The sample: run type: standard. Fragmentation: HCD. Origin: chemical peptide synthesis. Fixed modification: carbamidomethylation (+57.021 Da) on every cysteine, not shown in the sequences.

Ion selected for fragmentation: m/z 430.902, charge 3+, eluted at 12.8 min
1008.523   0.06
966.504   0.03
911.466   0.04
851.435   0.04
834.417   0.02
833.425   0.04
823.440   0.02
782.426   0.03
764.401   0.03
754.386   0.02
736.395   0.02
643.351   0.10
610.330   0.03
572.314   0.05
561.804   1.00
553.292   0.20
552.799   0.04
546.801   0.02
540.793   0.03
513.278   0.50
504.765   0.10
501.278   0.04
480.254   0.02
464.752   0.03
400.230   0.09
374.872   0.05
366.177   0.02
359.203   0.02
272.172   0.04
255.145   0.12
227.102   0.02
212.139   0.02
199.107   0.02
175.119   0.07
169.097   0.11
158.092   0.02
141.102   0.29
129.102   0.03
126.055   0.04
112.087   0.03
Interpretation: APPPERAAAASPR
Conf.: 0.99
Close rivals: nothing close
Modified residues: none
Elemental formula: C55H91N19O17
Monoisotopic mass: 1289.6840 Da
Explained intensity: 89%
Backbone bonds with an ion: 11 of 12
Precursor neutral mass: 1289.684 Da
Stretches of unproven order: none
Peak annotations:
mz,ion
112.087,immonium R-NH3
141.102,a2
158.092,y1-NH3
169.097,b2
175.119,y1
199.107,PE-CO internal
227.102,PE internal
255.145,y2-NH3
272.172,y2
359.203,y3
374.872,y11 3+
400.230,y8 2+
464.752,y9 2+
480.254,PPER internal
501.278,y5
504.765,y10-NH3 2+
513.278,y10 2+
552.799,y11-H2O 2+
553.292,y11-NH3 2+
561.804,y11 2+
572.314,y6
610.330,y12 2+
643.351,y7
782.426,y8-NH3
911.466,y9-NH3
1008.523,y10-NH3